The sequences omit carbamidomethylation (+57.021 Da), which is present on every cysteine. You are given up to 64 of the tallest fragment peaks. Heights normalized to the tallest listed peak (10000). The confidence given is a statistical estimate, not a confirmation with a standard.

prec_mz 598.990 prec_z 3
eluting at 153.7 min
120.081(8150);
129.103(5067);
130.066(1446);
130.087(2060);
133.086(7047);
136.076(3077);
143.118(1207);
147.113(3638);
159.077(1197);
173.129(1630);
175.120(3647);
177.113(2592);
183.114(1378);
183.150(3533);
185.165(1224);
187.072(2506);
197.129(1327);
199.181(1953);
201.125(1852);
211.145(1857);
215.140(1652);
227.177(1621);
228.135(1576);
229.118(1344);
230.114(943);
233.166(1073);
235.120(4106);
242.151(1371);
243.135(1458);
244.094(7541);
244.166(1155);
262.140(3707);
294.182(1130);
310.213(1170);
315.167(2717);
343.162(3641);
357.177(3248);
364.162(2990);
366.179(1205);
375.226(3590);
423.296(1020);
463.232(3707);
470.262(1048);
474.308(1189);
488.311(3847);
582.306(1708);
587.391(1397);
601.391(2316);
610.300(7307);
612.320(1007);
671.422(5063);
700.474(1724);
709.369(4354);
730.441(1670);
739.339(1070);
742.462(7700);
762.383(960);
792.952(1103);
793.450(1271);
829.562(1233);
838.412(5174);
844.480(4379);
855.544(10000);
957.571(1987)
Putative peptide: PHEVFVELNELLLDK 0.99
Modifications: none; Elemental formula: C83H131N19O25; Calculated monoisotopic mass: 1793.9564 Da; Intensity explained: 43%; From protein: Anion exchange protein 2 (SLC4A2, P04920); Species: Homo sapiens; Neutral mass: 1793.948 Da; Stretches of unproven order: P1-H2
Ions assigned: {"y1": 147.113, "y2": 262.140, "y3": 375.226, "y4": 488.311, "y5": 601.391, "y6": 730.441, "y7": 844.480, "y8": 957.571, "b2": 235.120, "b3": 364.162, "b4": 463.232, "b5": 610.300, "b6": 709.369, "b7": 838.412, "y1-H2O": 129.103, "y1-NH3": 130.087, "a5": 582.306, "int. ELN": 357.177, "int. HEV": 366.179, "int. LNEL": 470.262, "immonium F": 120.081}

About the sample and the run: Species: Homo sapiens. The sample: run type: fraction series; strain: HEK293; material: cells; dose: 250 µg peptide; fraction: 03. The proteins underwent trypsin digestion. Fragmentation | HCD.